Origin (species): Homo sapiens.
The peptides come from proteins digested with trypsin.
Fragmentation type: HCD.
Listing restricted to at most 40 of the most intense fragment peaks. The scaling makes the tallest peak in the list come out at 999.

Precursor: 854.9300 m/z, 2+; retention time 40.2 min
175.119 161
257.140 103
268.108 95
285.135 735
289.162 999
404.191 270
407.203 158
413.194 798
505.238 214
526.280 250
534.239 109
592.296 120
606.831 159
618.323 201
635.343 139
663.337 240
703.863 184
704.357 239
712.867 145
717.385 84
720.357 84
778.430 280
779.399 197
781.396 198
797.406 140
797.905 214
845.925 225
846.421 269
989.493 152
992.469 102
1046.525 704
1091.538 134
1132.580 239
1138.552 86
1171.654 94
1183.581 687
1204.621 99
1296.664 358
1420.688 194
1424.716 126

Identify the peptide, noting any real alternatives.
FHQLHGSNAVITN[Deamidated]GGR - 99%

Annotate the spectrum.
175.119: y1, 257.140: a2, 285.135: b2, 289.162: y3, 404.191: y4, 413.194: b3, 505.238: y5, 526.280: b4, 592.296: y12 2+, 618.323: y6, 635.343: a5, 663.337: b5, 703.863: y14-H2O 2+, 704.357: y14-NH3 2+, 712.867: y14 2+, 717.385: y7, 720.357: b6, 781.396: y15 2+, 845.925: precursor-H2O 2+, 846.421: precursor-NH3 2+, 989.493: y10, 992.469: b9, 1046.525: y11, 1091.538: b10, 1183.581: y12, 1204.621: b11, 1296.664: y13, 1420.688: b13, 1424.716: y14

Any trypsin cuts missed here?
Missed sites: 0.

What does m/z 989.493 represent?
What appears at m/z 989.493 is y10, namely the last 10 residues (SNAVITNGGR), charge 1+.

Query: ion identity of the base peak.
The peak at m/z 289.162 belongs to y3, i.e. the last 3 residues (GGR), charge 1+.